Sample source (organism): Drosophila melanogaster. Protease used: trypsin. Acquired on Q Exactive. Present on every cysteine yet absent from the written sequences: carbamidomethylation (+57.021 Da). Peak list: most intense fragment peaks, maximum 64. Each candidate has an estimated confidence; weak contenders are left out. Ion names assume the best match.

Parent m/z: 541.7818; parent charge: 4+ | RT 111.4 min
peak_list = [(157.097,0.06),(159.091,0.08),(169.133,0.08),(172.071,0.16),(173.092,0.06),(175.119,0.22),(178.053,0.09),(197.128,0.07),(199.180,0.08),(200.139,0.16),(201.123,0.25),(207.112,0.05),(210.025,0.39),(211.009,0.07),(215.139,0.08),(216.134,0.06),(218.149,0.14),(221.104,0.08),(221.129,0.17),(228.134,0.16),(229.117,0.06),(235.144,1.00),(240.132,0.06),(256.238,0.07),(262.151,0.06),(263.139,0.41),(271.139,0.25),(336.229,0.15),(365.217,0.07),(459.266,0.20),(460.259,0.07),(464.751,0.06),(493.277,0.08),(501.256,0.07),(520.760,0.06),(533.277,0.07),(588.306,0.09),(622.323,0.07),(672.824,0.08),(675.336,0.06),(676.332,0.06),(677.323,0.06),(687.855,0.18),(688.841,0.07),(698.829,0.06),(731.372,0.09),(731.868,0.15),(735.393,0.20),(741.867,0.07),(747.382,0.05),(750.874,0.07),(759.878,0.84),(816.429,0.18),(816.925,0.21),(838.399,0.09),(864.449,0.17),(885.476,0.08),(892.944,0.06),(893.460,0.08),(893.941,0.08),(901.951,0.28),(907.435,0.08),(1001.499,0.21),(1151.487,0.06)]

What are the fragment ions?
218.149 [y(2) +AK] | 365.217 [y(3) +F] | 493.277 [y(5) +GA] | 622.323 [y(6) +E] | 735.393 [y(7) +I] | 864.449 [y(8) +E] | 1001.499 [y(9) +H] | 501.256 [y(9)++] | 687.855 [y(13)++] | 731.372 [y(14)++ +S] | 759.878 [y(15)++ +G] | 816.429 [y(16)++ +L] | 901.951 [y(18)++ +GN] | 263.139 [b(2) +VY] | 533.277 [b(5) +VGN] | 200.139 [y(2)-H2O] | 201.123 [y(2)-NH3] | 750.874 [y(15)-H2O++] | 892.944 [y(18)-H2O++] | 235.144 [a(2)] | 157.097 [VG internal] | 172.071 [GN internal] | 216.134 [SK internal] | 228.134 [NL internal] | 271.139 [VGN internal] | 731.868 [y(14)++ isotope] | 816.925 [y(16)++ isotope]

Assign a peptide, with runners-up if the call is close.
VYVGNLGSSASKHEIEGAFAK
Probability: 0.99

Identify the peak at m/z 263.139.
It is b(2) at m/z 263.139: the first 2 residues (VY), charge 1+.

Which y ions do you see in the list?
y2, y3, y5, y6, y7, y8, y9, y13, y14, y15, y16 and y18.

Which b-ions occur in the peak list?
b2 and b5.